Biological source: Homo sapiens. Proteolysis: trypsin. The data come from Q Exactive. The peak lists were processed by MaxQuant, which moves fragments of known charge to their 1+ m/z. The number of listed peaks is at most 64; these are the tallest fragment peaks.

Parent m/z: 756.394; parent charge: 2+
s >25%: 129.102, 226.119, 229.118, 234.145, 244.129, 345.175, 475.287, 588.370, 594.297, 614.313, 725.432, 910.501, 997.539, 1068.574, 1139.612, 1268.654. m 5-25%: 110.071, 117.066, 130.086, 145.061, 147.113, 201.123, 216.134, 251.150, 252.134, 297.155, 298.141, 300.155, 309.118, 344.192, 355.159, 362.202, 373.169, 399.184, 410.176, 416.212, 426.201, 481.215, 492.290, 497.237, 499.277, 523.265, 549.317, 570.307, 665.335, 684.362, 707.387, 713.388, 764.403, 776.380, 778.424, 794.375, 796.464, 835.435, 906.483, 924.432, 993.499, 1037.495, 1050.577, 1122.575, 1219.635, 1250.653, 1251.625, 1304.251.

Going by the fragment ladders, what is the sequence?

The precursor m/z of 756.394 at charge 2+ translates to a neutral mass of 1510.773 Da.

In the y series, reading runs from the C-terminus and begins at water plus a proton (19.018):
y1 147.113: +128.095 = K
y2 234.145: +87.032 = S
y3 362.202: +128.057 = Q
y4 475.287: +113.085 = L/I
y5 588.370: +113.083 = L/I
y6 725.432: +137.062 = H
y7 796.464: +71.032 = A
y8 910.501: +114.037 = N
y9 997.539: +87.038 = S
y10 1068.574: +71.035 = A
y11 1139.612: +71.038 = A
y12 1268.654: +129.042 = E
Delta (MH+ - last y): 243.13 = a gap, perhaps D + K, or R + S

Reading from the N-terminal end, the b series starts at a proton (1.007):
b2 145.061: +144.054 = a gap, perhaps G + S
b3 244.129: +99.068 = V
b4 373.169: +129.040 = E
b ion 924.432: +551.263 = a gap (residues unknown)

Result: <144.054>VEAASNAHLLQSK, incomplete where a mass is shown. L stands for leucine or isoleucine, which have the same mass.

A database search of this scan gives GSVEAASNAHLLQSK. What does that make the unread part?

- GS: calculated 144.053, observed 144.054
The whole peptide comes to 1510.774 Da, against 1510.773 measured.

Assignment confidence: secure
Assignments: 110.071 is imm. H, 117.066 is a2, 129.102 is y1-H2O, 130.086 is y1-NH3, 145.061 is b2, 147.113 is y1, 201.123 is internal-VE-CO, 216.134 is a3, 226.119 is b3-H2O, 229.118 is internal-VE, 234.145 is y2, 244.129 is b3, 251.150 is internal-HL, 300.155 is internal-VEA, 344.192 is y3-H2O, 345.175 is y3-NH3, 355.159 is b4-H2O, 362.202 is y3, 373.169 is b4, 410.176 is internal-SNAH, 426.201 is b5-H2O, 475.287 is y4, 492.290 is internal-HLLQ, 497.237 is b6-H2O, 499.277 is y9++, 570.307 is y11++, 588.370 is y5, 684.362 is y13++, 725.432 is y6, 796.464 is y7, 910.501 is y8, 924.432 is b10, 997.539 is y9, 1037.495 is b11, 1050.577 is y10-H2O, 1068.574 is y10, 1122.575 is y11-NH3, 1139.612 is y11, 1250.653 is y12-H2O, 1251.625 is y12-NH3, 1268.654 is y12